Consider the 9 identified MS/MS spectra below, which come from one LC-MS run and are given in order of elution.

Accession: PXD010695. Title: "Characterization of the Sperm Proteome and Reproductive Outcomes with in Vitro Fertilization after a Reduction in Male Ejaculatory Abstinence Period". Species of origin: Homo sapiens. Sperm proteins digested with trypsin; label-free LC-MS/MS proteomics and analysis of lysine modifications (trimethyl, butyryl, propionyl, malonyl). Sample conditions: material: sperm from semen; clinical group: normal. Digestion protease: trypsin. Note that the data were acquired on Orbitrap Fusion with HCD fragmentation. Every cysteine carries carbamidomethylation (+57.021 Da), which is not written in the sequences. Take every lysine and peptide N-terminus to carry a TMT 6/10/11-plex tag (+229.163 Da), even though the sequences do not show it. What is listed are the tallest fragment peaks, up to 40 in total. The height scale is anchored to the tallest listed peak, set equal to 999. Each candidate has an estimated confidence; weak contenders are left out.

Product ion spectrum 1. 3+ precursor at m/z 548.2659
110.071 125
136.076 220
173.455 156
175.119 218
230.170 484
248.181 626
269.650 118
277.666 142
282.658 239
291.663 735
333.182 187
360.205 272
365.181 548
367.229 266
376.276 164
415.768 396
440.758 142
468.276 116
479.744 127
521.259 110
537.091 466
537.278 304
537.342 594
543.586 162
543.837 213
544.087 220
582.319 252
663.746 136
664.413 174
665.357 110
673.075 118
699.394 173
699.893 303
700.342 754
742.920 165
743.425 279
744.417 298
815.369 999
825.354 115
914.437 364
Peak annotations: y6 = 815.369, y5 = 700.342, b3++ = 291.663, b4++ = 365.181, tag ion = 230.170, y7 = 914.437, y4 = 537.278, b1 = 367.229, b3 = 582.319, b3-H2O++ = 282.658, immonium Y = 136.076, y1 = 175.119, immonium H = 110.071, b2 = 468.276, b4-CH4SO = 665.357
Candidates: {"HTNM(+15.99)VDYNTFR": "99%"}
PTMs: oxidation on M4; Cleavages seen: 8 of 10

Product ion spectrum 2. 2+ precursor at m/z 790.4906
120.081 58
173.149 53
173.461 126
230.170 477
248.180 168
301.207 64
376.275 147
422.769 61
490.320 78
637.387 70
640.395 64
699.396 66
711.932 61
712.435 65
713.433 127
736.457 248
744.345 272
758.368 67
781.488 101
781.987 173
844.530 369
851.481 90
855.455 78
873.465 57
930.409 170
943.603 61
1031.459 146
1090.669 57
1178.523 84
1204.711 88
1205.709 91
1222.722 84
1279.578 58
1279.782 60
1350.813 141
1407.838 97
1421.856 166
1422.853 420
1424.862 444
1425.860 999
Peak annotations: tag ion = 230.170, b4 = 844.530, y4 = 736.457, parent-NH3++ = 781.987, y1 = 376.275, parent-H2O++ = 781.488, b7 iso1 = 1205.709, y5 = 851.481, b7 = 1204.711, y2 = 490.320, y3 = 637.387, y7++ = 640.395, b1 = 301.207, b5 = 943.603, b4++ = 422.769, y7 = 1279.782, immonium F = 120.081, b6 = 1090.669
Candidates: {"AAKDVFNK": "99%"}
PTMs: only the fixed ones; Cleavages seen: 6 of 7

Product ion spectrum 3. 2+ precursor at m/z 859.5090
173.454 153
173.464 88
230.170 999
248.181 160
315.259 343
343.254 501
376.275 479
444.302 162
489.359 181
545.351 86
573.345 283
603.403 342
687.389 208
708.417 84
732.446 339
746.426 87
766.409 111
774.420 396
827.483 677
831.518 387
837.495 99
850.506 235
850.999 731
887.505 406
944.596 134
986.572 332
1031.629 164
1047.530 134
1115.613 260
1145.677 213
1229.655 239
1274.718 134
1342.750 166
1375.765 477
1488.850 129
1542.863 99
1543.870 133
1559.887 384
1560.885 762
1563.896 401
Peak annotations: tag ion = 230.170, parent-NH3++ = 850.999, b1 = 343.254, y1 = 376.275, y10 = 1375.765, b6 = 887.505, b5 = 774.420, y5 = 831.518, a1 = 315.259, y3 = 603.403, y4 = 732.446, b7 = 986.572, b3 = 573.345, b8 = 1115.613, b9 = 1229.655, parent-H2O++ = 850.506, y8 = 1145.677, b4 = 687.389, y2 = 489.359, b10 = 1342.750, y7 = 1031.629, b2 = 444.302, y9 = 1274.718, y6 = 944.596, a5 = 746.426, a3 = 545.351
Candidates: {"ITENSIVENLK": "99%"}
PTMs: only the fixed ones; Cleavages seen: 10 of 10

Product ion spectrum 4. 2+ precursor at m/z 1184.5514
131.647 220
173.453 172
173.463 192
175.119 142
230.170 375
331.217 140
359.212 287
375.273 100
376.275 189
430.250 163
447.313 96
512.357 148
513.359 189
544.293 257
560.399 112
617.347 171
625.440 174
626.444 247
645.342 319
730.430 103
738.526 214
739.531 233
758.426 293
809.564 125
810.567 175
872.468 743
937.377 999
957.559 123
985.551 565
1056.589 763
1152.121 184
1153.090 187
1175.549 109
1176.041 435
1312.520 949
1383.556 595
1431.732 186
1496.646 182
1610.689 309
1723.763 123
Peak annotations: y7 = 937.377, y10 = 1312.520, b8 = 1056.589, b6 = 872.468, y11 = 1383.556, b7 = 985.551, parent-NH3++ = 1176.041, tag ion = 230.170, b4 = 645.342, y13 = 1610.689, b5 = 758.426, b1 = 359.212, b3 = 544.293, b11 = 1431.732, y12 = 1496.646, a4 = 617.347, b2 = 430.250, y1 = 175.119, a1 = 331.217, y14 = 1723.763, a7 = 957.559, parent-H2O++ = 1175.549, a5 = 730.430
Candidates: {"EANTLNLAPYDACWNACR": "99%"}
PTMs: only the fixed ones; Cleavages seen: 10 of 17

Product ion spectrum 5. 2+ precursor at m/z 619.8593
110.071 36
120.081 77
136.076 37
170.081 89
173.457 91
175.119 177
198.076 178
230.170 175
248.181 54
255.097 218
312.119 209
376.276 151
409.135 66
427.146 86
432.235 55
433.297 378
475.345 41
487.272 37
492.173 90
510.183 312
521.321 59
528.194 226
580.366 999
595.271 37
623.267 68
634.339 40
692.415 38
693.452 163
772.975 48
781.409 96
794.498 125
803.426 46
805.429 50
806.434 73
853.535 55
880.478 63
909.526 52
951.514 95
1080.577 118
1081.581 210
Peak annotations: y1 = 175.119, tag ion = 230.170, b4 = 781.409, b6 = 951.514, immonium F = 120.081, b5 = 880.478, b3 = 634.339, b2 = 487.272
Candidates: {"QEFFVALR": "90%"}
PTMs: only the fixed ones; Cleavages seen: 6 of 7

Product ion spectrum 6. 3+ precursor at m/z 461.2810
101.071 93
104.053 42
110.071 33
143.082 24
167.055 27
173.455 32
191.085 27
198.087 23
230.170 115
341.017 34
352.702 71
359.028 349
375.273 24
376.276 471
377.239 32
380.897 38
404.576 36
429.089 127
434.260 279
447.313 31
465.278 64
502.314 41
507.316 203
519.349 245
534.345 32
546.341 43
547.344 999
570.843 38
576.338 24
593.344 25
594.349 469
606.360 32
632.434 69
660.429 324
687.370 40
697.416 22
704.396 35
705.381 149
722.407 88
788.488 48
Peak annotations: b3 = 547.344, y1 = 376.276, y3 = 594.349, b4 = 660.429, b2 = 434.260, a3 = 519.349, y2 = 507.316, y4-NH3 = 705.381, tag ion = 230.170, immonium Q = 101.071, y4 = 722.407, y4-H2O++ = 352.702, a4 = 632.434, b5 = 788.488, immonium M = 104.053, y4-H2O = 704.396, b1 = 377.239, y3-H2O = 576.338
Candidates: {"FGLIQSMK": "99%"}
PTMs: only the fixed ones; Cleavages seen: 7 of 7

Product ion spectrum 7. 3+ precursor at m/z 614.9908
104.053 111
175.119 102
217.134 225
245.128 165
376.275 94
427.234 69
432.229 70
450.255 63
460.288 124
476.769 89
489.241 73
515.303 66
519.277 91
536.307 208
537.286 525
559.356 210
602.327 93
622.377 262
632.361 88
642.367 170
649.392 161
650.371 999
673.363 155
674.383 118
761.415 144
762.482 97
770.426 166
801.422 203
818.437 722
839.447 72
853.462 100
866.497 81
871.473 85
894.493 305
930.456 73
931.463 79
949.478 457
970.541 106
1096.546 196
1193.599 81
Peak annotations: b4 = 650.371, y8 = 818.437, b3 = 537.286, y9 = 949.478, b6 = 894.493, a4 = 622.377, int(PF-CO) = 217.134, y5 = 559.356, y10 = 1096.546, int(PF) = 245.128, y7 = 761.415, y4 = 460.288, y6 = 674.383, immonium M = 104.053, y1 = 175.119, b3-H2O = 519.277, b4-H2O = 632.361, y11 = 1193.599, a6 = 866.497, y9-H2O = 931.463, b2 = 450.255
Candidates: {"GYSIPFMGSDVSVVR": "99%"}
PTMs: only the fixed ones; Cleavages seen: 11 of 14
Probably co-isolated: DSPIQCIQAIAENR, 3+, precursor 615.32. Ions: b2 = 432.229, y4 = 489.241, y5 = 602.327, b4 = 642.367, y6 = 673.363, b5 = 770.426, y7 = 801.422, b6 = 930.456

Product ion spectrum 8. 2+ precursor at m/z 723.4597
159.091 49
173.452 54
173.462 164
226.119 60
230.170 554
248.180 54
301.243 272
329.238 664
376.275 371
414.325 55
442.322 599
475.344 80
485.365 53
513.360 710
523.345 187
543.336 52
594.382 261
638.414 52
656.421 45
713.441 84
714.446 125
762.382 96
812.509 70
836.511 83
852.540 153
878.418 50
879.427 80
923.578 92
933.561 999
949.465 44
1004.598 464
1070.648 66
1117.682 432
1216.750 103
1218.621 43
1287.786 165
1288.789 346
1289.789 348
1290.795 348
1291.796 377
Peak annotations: y6 = 933.561, b3 = 513.360, b1 = 329.238, b2 = 442.322, tag ion = 230.170, y7 = 1004.598, y8 = 1117.682, y1 = 376.275, a1 = 301.243, y3 = 594.382, y2 = 523.345, b6 = 852.540, b7 = 923.578, y5 = 836.511, b8 = 1070.648, a2 = 414.325, a3 = 485.365
Candidates: {"VIAPLEAFK": "99%"}
PTMs: only the fixed ones; Cleavages seen: 7 of 8

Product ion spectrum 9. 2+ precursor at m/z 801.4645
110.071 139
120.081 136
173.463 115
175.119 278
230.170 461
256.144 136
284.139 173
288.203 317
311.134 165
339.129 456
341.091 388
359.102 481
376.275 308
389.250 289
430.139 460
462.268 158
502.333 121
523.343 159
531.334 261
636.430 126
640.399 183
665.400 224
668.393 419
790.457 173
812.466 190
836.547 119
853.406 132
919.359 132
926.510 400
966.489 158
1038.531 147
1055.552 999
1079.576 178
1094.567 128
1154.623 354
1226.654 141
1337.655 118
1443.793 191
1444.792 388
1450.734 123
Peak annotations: tag ion = 230.170, y1 = 376.275, b8 = 1079.576, y2 = 523.343, b7 = 966.489, b9 = 1226.654, immonium F = 120.081, b6 = 853.406, y3 = 636.430, y5 = 836.547
Candidates: {"GTCAFSILFK": "90%"}
PTMs: only the fixed ones; Cleavages seen: 5 of 9
Probably co-isolated: TLSHPWLQDYQTWLDLR, 3+, precursor 801.09. Ions: y1 = 175.119, y2 = 288.203, b3 = 531.334, b4 = 668.393, y8 = 1094.567, y10 = 1337.655, y11 = 1450.734